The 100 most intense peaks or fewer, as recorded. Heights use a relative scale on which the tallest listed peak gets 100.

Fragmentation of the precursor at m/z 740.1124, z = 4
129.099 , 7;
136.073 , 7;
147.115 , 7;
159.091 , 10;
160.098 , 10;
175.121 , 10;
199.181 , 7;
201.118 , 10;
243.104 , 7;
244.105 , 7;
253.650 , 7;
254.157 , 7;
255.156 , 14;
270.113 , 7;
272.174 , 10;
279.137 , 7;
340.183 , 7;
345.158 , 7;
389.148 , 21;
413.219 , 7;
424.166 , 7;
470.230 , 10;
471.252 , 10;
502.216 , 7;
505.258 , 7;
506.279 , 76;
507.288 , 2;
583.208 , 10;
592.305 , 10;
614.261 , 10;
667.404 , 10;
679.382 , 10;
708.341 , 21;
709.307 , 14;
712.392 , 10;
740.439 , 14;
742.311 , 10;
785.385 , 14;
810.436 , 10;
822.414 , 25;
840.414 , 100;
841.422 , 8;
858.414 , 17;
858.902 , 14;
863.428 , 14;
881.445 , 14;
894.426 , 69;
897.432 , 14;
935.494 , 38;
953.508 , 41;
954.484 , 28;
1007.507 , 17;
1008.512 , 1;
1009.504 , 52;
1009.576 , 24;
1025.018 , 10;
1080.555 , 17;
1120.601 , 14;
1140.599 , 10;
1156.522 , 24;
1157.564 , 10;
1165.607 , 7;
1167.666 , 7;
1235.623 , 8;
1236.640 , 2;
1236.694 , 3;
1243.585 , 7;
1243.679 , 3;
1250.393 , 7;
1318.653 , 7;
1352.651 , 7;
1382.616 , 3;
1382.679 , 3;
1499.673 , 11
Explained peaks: 159.09 is W immonium, 175.12 is y1, 253.65 is y4++, 272.17 is y2, 389.15 is int. LC[+57.0215]D, 506.28 is y4, 708.34 is y6, 822.41 is b7-H2O, 840.41 is b7, 841.42 is b7 13C, 894.43 is y7, 935.49 is b8-H2O, 953.51 is b8, 1007.51 is y8, 1008.51 is y8 13C, 1120.60 is y9, 1165.61 is b10, 1235.62 is y10, 1318.65 is b12-H2O
Proposed sequence: EIQRPTDIPDNGLLC[+57.0215]DLLWSDPHPR
Reliability: probable
Monoisotopic mass: 2956.4501 Da; Bonds covered: 11 of 24; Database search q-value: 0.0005; Species: Actinidia chinensis; Observed mass: 2956.420 Da; Order not shown by the fragments: E1-D7, P9-D10, N11-C15, S20-D21, P22-H23

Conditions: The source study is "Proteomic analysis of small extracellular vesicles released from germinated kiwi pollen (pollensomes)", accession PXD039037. Biological source: Actinidia chinensis. Sample conditions: material: extracellular vesicles from pollen; treatment: germinated pollen; medium: germination medium (10% sucrose, boric acid, calcium nitrate). The digesting enzyme was trypsin. Measurements were performed with TripleTOF 6600 as the instrument.